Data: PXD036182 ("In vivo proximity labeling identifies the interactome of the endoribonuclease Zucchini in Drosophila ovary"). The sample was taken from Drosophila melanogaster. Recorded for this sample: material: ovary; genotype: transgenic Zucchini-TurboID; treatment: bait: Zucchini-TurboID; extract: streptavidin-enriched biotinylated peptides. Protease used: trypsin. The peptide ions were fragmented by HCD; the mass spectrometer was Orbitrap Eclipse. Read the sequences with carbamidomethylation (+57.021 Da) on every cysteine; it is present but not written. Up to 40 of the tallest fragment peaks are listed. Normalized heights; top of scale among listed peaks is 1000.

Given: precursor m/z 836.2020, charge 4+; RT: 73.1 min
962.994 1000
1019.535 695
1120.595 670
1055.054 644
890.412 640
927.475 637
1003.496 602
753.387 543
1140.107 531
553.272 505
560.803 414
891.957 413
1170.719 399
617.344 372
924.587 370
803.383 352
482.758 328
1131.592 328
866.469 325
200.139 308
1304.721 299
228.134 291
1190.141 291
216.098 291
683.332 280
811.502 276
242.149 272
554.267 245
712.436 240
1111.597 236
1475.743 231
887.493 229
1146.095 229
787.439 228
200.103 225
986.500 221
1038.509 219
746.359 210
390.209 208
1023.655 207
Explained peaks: 216.098 = internal-GSA | 228.134 = internal-AVG | 242.149 = internal-GLA | 482.758 = b10++ | 560.803 = b12++ | 617.344 = b13++ | 683.332 = b7 | 746.359 = y7 | 803.383 = y8 | 890.412 = y9 | 891.957 = y17++ | 927.475 = y18++ | 962.994 = y19++ | 1003.496 = y10 | 1019.535 = y20++ | 1055.054 = y21++ | 1111.597 = y22++ | 1120.595 = b12 | 1131.592 = y11 | 1140.107 = y23++ | 1304.721 = b14 | 1475.743 = y14
Best hit: [-17.0265]-QDIKGSAPLAVGLAIAAGHLCAIKLSGASMNPAR (probable, 90%)
Modifications: cyclisation to pyroglutamate on the N-terminus
Precursor error: +1.2 ppm
Explained intensity: 65%
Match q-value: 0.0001
Protein match: Aquaporin (Drip, Q9V5Z7)
Species: Drosophila melanogaster
Likely also present: AQDSVFVIVAVAINPK, charge 2, m/z 835.98; its peaks: 200.103 = b2 | 712.436 = y7 | 811.502 = y8 | 924.587 = y9 | 1023.655 = y10 | 1170.719 = y11